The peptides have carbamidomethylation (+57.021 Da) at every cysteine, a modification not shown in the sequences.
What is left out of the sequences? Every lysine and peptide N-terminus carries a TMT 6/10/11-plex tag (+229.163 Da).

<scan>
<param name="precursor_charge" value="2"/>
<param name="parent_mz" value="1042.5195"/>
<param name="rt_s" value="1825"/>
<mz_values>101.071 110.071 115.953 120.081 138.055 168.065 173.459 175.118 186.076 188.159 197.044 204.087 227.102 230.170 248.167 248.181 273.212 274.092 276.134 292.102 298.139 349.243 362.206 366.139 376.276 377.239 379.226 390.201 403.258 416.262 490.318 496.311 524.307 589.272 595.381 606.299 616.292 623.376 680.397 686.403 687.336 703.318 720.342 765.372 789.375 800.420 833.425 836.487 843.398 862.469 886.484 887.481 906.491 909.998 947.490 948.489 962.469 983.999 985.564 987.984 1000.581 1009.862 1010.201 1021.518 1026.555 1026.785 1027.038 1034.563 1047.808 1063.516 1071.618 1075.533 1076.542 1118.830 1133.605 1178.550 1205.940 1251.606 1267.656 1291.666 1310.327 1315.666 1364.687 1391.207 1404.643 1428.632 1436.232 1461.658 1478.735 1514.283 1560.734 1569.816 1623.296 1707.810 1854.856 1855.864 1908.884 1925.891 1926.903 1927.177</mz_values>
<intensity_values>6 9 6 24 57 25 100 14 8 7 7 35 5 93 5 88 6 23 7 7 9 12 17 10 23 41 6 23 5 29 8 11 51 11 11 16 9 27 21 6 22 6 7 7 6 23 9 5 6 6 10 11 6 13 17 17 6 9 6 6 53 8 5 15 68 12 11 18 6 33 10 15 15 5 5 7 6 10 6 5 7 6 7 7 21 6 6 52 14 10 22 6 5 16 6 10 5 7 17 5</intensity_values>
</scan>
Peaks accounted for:
- y1 +R, 175.118
- y5, 606.299
- y6 +N, 720.342
- y7 +I, 833.425
- y8 +E, 962.469
- y9 +T, 1063.516
- y10 +D, 1178.550
- y12 +PE, 1404.643
- y13 +G, 1461.658
- y14 +V, 1560.734
- y15 +F, 1707.810
- b1 +F, 377.239
- b2 +F, 524.307
- b3 +V, 623.376
- b4 +G, 680.397
- b6 +PE, 906.491
- b7 +D, 1021.518
- b9 +TE, 1251.606
- b10 +I, 1364.687
- b11 +N, 1478.735
- y5-NH3, 589.272
- y6-NH3, 703.318
- a1, 349.243
- a2, 496.311
- a3, 595.381
- imm F, 120.081
- whole tag, 230.170
Ranked matches: {"FFVGPEDTEINPGNYR": "near certain"}
PTMs: only the fixed ones
Chemical formula: C92[13C]4H139N22[15N]O29
Theoretical neutral mass: 2083.0214 Da
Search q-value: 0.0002
Source protein: Inositol hexakisphosphate and diphosphoinositol-pentakisphosphate kinase 2 (PPIP5K2, O43314)
Protein positions: 7-22
Neutral mass: 2083.024 Da
Residues the ladder does not order: P5-E6, P12-Y15

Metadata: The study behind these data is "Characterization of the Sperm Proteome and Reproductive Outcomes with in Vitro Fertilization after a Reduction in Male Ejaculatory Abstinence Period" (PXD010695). Sample origin: Homo sapiens. Experimental condition: material: sperm from semen; clinical group: normal. Peptides were produced with trypsin as the protease. Mass spectrometer Orbitrap Fusion, fragmentation HCD.